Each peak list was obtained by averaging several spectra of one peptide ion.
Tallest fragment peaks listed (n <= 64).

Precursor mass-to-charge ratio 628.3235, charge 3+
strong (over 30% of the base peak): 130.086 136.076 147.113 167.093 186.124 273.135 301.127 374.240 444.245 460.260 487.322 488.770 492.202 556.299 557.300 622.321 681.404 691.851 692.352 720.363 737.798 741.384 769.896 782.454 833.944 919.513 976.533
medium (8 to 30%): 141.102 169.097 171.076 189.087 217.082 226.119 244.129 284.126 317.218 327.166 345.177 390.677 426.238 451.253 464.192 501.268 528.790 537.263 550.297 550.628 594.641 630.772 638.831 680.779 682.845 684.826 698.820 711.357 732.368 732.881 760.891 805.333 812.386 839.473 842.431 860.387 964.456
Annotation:
147.11 y1 +K
317.22 y3 +GI
374.24 y4 +G
487.32 y5 +I
681.40 y7 +GH
782.45 y8 +T
919.51 y9 +H
460.26 y9(2+)
557.30 y10(2+) +H(+57.02)
638.83 y11(2+) +Y
720.36 y12(2+) +Y
769.90 y13(2+) +V
833.94 y14(2+) +K
556.30 y14(3+)
594.64 y15(3+) +D
217.08 b2 +TD
345.18 b3 +K
444.25 b4 +V
964.46 b7 +YYH(+57.02)
698.82 b11(2+)
812.39 b14(2+) +IGG
130.09 y1-NH3
451.25 y9-H2O(2+)
711.36 y12-H2O(2+)
760.89 y13-H2O(2+)
327.17 b3-H2O
426.24 b4-H2O
189.09 a2
622.32 parent-H2O(3+)
244.13 int(DK)
136.08 immonium Y
Likeliest peptide: TDKVYYH(+57.02)HTGHIGGIK
Conf.: 80%
Alternatives: TDKVYYHH(+57.02)TGHIGGIK, 15%
Organism: Escherichia coli

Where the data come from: The sample analysed here came from Escherichia coli. Precursors were fragmented using HCD.